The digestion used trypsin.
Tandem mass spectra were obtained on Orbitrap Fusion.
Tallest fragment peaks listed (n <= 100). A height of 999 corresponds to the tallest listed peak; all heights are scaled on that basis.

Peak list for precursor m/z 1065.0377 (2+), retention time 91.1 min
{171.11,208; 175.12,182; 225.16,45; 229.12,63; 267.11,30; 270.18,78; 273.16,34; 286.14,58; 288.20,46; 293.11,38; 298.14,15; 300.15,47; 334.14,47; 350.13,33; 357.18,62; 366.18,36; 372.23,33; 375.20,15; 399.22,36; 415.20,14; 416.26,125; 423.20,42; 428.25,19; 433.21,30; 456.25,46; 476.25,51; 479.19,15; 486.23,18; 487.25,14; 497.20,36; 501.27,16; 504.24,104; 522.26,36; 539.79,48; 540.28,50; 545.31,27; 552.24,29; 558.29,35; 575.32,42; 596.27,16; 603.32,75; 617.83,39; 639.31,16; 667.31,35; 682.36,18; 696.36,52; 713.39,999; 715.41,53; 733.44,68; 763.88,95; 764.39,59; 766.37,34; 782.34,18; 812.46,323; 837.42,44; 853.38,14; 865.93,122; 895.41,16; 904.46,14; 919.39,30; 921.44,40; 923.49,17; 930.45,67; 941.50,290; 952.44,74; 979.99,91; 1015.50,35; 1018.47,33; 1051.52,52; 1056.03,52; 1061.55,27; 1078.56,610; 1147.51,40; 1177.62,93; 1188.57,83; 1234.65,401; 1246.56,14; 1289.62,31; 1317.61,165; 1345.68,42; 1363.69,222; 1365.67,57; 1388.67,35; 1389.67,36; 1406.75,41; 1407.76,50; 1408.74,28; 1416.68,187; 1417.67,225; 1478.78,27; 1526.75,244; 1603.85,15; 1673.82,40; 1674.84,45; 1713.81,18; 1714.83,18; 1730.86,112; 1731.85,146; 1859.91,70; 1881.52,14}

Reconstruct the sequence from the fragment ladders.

Precursor m/z 1065.0377 at 2+ works out to 2128.061 Da neutral mass.

y ladder, starting at 19.018 for water plus a proton, read from the C-terminus:
y1 175.12: +156.10 = R
y2 288.20: +113.08 = L/I
y3 416.26: +128.06 = Q
y4 545.31: +129.05 = E
y6 713.39: +168.08 = a mass that would fit A + P
y7 812.46: +99.07 = V
y8 941.50: +129.04 = E
y9 1078.56: +137.06 = H
y10 1177.62: +99.06 = V
y11 1234.65: +57.03 = G
y12 1363.69: +129.04 = E
y13 1526.75: +163.06 = Y
y14 1673.82: +147.07 = F
y15 1730.86: +57.04 = G
y16 1859.91: +129.05 = E
From the final y ion to the full peptide (MH+): 269.16 = a gap of unknown composition

b ladder, starting at 1.007 for a proton, read from the N-terminus:
b2 171.11: +170.10 = a mass that would fit A + V, or G + L/I
b3 270.18: +99.07 = V
b4 399.22: +129.04 = E
b5 456.25: +57.03 = G
b6 603.32: +147.07 = F
b7 766.37: +163.05 = Y
b8 895.41: +129.04 = E
b9 952.44: +57.03 = G
b10 1051.52: +99.08 = V
b11 1188.57: +137.05 = H
b12 1317.61: +129.04 = E
b13 1416.68: +99.07 = V
b ion 1713.81: +297.13 = a gap of unknown composition
Going from the last b ion to the whole peptide (MH+ minus water): 397.25 = a gap of unknown composition

Result: [170.10]VEGFYEGVHEV[168.08]EQLR, incomplete where a mass is shown. L stands for leucine or isoleucine, which have the same mass.

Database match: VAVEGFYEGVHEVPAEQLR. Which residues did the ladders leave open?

The gap of 170.10 is VA, calculated 170.106.
The gap of 168.08 is PA, calculated 168.090.
Calculated mass 2128.059 Da; observed 2128.061 Da.

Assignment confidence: 99%
Identified fragments:
- 175.12: y1
- 288.20: y2
- 416.26: y3
- 545.31: y4
- 713.39: y6
- 812.46: y7
- 941.50: y8
- 1078.56: y9
- 539.79: y9(2+)
- 1177.62: y10
- 1234.65: y11
- 617.83: y11(2+)
- 1363.69: y12
- 682.36: y12(2+)
- 1526.75: y13
- 763.88: y13(2+)
- 1673.82: y14
- 837.42: y14(2+)
- 1730.86: y15
- 865.93: y15(2+)
- 1859.91: y16
- 930.45: y16(2+)
- 979.99: y17(2+)
- 1015.50: y18(2+)
- 171.11: b2
- 270.18: b3
- 399.22: b4
- 456.25: b5
- 603.32: b6
- 766.37: b7
- 895.41: b8
- 952.44: b9
- 1051.52: b10
- 1188.57: b11
- 1317.61: b12
- 1416.68: b13
- 1713.81: b16
- 921.44: b17(2+)
- 696.36: y6-17
- 923.49: y8-18
- 1345.68: y12-18
- 428.25: a5
- 575.32: a6
- 1289.62: a12
- 1056.03: precursor-18(2+)
- 229.12: int. VE
- 267.11: int. HE
- 286.14: int. VEG
- 293.11: int. YE
- 298.14: int. PAE
- 300.15: int. AVE
- 334.14: int. EGF
- 350.13: int. YEG
- 357.18: int. AVEG
- 366.18: int. VHE
- 423.20: int. EGVH
- 433.21: int. VEGF
- 497.20: int. EGFY
- 540.28: y9(2+) iso1
- 1417.67: b13 iso1
- 1674.84: y14 iso1